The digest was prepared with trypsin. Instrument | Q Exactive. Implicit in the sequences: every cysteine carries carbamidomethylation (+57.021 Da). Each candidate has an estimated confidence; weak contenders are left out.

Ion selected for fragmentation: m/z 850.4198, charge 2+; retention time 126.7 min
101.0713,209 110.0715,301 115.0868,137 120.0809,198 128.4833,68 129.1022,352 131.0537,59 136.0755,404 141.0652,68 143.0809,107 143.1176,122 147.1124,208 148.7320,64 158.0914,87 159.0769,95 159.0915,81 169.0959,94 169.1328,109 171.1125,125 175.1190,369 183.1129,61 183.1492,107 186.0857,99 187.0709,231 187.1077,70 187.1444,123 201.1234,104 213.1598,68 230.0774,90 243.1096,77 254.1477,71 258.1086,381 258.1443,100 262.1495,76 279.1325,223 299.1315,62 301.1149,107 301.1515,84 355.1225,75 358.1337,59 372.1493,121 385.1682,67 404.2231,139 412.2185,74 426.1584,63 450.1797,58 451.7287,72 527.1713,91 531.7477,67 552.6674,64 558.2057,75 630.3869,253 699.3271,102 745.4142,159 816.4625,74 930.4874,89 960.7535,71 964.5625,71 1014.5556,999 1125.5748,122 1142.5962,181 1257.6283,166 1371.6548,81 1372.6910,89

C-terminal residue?
That is arginine (R).

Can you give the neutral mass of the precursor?
With 1.00728 as the proton mass, (m/z − 1.00728) × 2 = 1698.825 Da.

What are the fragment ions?
imm(Q) = 101.0713; y1-NH3+ = 158.0914; a2+ = 159.0769; y1+ = 175.1190; b2+ = 187.0709; b3+ = 258.1086; internal AND = 301.1149; internal NDQ = 358.1337; internal DAAN = 372.1493; internal PTAD = 385.1682; y3+ = 404.2231; b5-NH3+ = 426.1584; b6+ = 558.2057; y5+ = 630.3869; y6+ = 745.4142; y7+ = 816.4625; y9+ = 1014.5556; y10-NH3+ = 1125.5748; y10+ = 1142.5962; y11+ = 1257.6283; y12+ = 1371.6548

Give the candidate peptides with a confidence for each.
ADAANDQPTADLLTQR
Est. probability: 98%
Competing matches: nothing close